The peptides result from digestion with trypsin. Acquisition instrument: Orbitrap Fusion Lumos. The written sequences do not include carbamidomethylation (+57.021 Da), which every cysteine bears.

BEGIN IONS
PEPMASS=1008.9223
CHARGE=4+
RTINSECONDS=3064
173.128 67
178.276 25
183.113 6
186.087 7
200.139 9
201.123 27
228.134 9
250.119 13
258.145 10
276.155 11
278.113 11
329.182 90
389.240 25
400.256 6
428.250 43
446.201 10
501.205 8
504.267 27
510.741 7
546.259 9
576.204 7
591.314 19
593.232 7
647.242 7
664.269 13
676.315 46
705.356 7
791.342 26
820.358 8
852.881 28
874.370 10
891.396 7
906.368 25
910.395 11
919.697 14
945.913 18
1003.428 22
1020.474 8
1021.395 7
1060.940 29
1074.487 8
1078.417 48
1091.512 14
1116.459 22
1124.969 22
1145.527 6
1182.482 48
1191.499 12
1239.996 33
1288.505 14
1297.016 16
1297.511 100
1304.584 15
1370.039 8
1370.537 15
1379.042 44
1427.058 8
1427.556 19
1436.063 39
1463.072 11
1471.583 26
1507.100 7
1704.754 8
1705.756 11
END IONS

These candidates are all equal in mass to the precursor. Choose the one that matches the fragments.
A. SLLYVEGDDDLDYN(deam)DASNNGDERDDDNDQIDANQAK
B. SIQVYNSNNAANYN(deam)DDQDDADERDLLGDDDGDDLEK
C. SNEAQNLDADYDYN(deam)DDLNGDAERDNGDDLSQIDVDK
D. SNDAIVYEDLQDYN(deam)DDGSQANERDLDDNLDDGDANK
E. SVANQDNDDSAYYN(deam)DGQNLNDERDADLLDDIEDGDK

Option B. Count of matched b and y ions: 1 for A, 32 for B, 0 for C, 4 for D and 4 for E.

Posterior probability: 85%
Lower-ranked matches: SIQVYNSNNAAN(deam)YNDDQDDADERDLLGDDDGDDLEK (15%)
Fragment ions (top candidate): 276.155 -> y(2) | 389.240 -> y(3) | 504.267 -> y(4) | 676.315 -> y(6) | 791.342 -> y(7) | 906.368 -> y(8) | 1021.395 -> y(9) | 1078.417 -> y(10) | 1191.499 -> y(11) | 1304.584 -> y(12) | 1704.754 -> y(15) | 852.881 -> y(15)++ | 910.395 -> y(16)++ | 945.913 -> y(17)++ | 1003.428 -> y(18)++ | 1060.940 -> y(19)++ | 1124.969 -> y(20)++ | 1182.482 -> y(21)++ | 1239.996 -> y(22)++ | 1297.511 -> y(23)++ | 1379.042 -> y(24)++ | 919.697 -> y(24)+++ | 1436.063 -> y(25)++ | 1471.583 -> y(26)++ | 1507.100 -> y(27)++ | 201.123 -> b(2) | 329.182 -> b(3) | 428.250 -> b(4) | 591.314 -> b(5) | 705.356 -> b(6) | 1020.474 -> b(9) | 1091.512 -> b(10) | 258.145 -> y(2)-H2O | 1116.459 -> y(20)-NH3++ | 1288.505 -> y(23)-H2O++ | 1370.039 -> y(24)-H2O++ | 1370.537 -> y(24)-NH3++ | 1427.058 -> y(25)-H2O++ | 1427.556 -> y(25)-NH3++ | 1463.072 -> y(26)-NH3++ | 183.113 -> b(2)-H2O | 1074.487 -> b(10)-NH3 | 1145.527 -> b(11)-NH3 | 173.128 -> a(2) | 400.256 -> a(4) | 186.087 -> int. NA | 200.139 -> int. QV-CO | 228.134 -> int. QV | 250.119 -> int. YN-CO | 278.113 -> int. YN | 1705.756 -> y(15) iso1